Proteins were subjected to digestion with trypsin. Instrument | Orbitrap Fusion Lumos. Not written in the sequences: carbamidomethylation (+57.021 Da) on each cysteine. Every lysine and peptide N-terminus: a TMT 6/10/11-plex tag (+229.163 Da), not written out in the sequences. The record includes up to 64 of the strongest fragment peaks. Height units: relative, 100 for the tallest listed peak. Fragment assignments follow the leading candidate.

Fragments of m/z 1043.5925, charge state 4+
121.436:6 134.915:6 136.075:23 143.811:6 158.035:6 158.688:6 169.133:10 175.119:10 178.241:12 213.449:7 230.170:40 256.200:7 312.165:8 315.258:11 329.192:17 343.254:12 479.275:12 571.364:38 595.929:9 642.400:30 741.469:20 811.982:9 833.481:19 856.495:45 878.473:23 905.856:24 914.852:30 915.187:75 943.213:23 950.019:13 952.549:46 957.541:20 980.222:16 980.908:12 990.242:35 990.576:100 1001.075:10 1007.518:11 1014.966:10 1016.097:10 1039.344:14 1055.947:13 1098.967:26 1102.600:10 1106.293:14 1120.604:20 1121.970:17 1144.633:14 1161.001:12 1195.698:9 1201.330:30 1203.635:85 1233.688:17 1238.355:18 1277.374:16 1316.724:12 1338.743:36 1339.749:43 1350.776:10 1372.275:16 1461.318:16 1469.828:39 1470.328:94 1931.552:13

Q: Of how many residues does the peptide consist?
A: Residues: 33.

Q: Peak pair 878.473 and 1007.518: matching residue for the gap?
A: That is a gap of 129.045, so it matches glutamate (E) (residue mass 129.043).

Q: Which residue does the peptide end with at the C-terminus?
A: Residue: arginine (R).

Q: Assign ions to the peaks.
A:
ion	m/z
y1 +R	175.119
y3 +PG	329.192
y8	878.473
y9 +E	1007.518
y11 +PV	1203.635
y12 +L	1316.724
y16^2	1016.097
y24^2	1469.828
y24^3	980.222
b1 +L	343.254
b3 +LD	571.364
b4 +A	642.400
b5 +V	741.469
b6 +D	856.495
b7 +T	957.541
b8 +Y	1120.604
b9 +I	1233.688
b15^2	950.019
b18^3 +LEK	833.481
b20^3 +PF	914.852
b21^3 +L	952.549
b22^3 +L	990.242
y3-NH3	312.165
y24-NH3^2	1461.318
b8-H2O	1102.600
a1	315.258
parent-NH3^4	1039.344
immonium Y	136.075
whole tag	230.170
b20^3 M+1	915.187
b22^3 M+1	990.576
y24^2 M+1	1470.328

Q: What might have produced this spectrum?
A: LLDAVDTYIPVPTRDLEKPFLLPVESVYSIPGR - 0.99

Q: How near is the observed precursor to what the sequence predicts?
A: Computed m/z 1043.5919, giving +0.5 ppm error.

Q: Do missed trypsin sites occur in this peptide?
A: Missed after R14; count 1.